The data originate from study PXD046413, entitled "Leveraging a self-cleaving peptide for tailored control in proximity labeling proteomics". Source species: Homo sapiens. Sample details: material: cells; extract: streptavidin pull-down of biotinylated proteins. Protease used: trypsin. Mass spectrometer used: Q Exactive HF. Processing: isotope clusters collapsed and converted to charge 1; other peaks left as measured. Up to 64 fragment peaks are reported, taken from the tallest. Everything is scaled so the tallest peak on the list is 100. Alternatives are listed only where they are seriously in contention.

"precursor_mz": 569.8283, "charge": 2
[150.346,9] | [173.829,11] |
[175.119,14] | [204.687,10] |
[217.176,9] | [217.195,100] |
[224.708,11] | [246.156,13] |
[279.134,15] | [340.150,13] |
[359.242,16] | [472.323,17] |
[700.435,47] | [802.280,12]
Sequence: [Gln->pyro-Glu]-QEVVDLLLAR [99%]
PTMs: cyclisation to pyroglutamate on the N-terminus; Molecular formula: C51H87N13O16; Calculated monoisotopic mass: 1137.6394 Da; Error: +2.3 ppm; Observed mass: 1137.642 Da; Order not shown by the fragments: Q1-V3, D5-L6
Labelled peaks: y1+ (175.12), y2+ (246.16), y3+ (359.24), y4+ (472.32), y6+ (700.44), b3+ (340.15)